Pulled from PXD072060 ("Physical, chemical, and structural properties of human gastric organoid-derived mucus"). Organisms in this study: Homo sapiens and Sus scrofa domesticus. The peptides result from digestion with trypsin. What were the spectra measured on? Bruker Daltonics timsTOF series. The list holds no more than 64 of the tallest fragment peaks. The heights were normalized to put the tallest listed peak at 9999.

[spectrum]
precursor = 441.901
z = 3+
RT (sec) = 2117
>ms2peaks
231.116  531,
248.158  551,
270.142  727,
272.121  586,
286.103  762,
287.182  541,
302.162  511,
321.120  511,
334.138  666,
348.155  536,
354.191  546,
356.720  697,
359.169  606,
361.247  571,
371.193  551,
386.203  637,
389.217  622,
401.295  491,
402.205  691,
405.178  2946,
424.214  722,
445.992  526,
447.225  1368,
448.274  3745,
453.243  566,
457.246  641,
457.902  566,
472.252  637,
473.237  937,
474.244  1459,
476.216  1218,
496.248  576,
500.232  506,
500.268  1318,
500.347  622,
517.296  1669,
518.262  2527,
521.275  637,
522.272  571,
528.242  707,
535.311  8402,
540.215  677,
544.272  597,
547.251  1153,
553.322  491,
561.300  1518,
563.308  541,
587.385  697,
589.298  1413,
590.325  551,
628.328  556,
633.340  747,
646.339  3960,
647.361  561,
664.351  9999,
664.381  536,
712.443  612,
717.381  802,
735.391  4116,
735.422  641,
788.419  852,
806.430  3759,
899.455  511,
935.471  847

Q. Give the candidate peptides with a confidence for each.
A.
#1 ALGFEAAESSLTK [0.99]

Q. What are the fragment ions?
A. y2+ = 248.158, y3+ = 361.247, y4+ = 448.274, y5+ = 535.311, y6+ = 664.351, y7+ = 735.391, y8+ = 806.430, y9+ = 935.471, b4+ = 389.217, b5+ = 518.262, b6+ = 589.298, y5-H2O+ = 517.296, y6-H2O+ = 646.339, y7-H2O+ = 717.381, y8-H2O+ = 788.419, a6+ = 561.300, int GFE = 334.138, int FEA = 348.155, int GFEA = 405.178, int LGFE = 447.225